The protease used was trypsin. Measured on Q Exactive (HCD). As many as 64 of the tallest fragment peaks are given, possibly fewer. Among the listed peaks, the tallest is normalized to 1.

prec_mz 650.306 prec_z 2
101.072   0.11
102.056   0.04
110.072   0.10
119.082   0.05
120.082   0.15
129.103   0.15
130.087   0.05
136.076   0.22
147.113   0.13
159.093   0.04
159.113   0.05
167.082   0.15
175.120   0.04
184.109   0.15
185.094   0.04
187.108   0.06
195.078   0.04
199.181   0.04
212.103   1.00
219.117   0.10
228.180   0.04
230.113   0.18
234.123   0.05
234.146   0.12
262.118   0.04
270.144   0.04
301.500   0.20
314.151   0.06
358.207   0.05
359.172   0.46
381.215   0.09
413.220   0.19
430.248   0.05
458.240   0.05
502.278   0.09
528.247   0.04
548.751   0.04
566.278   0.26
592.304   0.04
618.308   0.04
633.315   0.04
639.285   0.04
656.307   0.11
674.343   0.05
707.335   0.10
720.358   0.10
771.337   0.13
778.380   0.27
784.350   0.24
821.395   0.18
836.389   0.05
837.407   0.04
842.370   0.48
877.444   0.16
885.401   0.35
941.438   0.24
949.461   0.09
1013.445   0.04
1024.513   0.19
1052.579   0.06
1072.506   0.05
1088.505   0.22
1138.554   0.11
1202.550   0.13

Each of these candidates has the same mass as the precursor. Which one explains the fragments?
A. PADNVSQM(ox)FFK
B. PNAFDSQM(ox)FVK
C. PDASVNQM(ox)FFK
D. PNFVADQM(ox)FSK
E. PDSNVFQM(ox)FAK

Selected: D, PNFVADQM(ox)FSK. Matches among the b and y ions: 2 for A, 4 for B, 2 for C, 13 for D and 2 for E.

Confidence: near certain
Peak annotations: 101.072 is Q immonium; 120.082 is F immonium; 129.103 is y(1)-H2O; 130.087 is y(1)-NH3; 147.113 is y(1); 184.109 is a(2); 195.078 is b(2)-NH3; 212.103 is b(2); 234.123 is NF-CO internal; 234.146 is y(2); 262.118 is NF internal; 359.172 is b(3); 381.215 is y(3); 430.248 is a(4); 458.240 is b(4); 528.247 is y(4); 618.308 is precursor-CH4SO 2+; 639.285 is y(5)-NH3; 656.307 is y(5); 707.335 is y(6)-CH4SO; 771.337 is y(6); 842.370 is y(7); 877.444 is y(8)-CH4SO; 941.438 is y(8); 1024.513 is y(9)-CH4SO; 1088.505 is y(9); 1138.554 is y(10)-CH4SO; 1202.550 is y(10)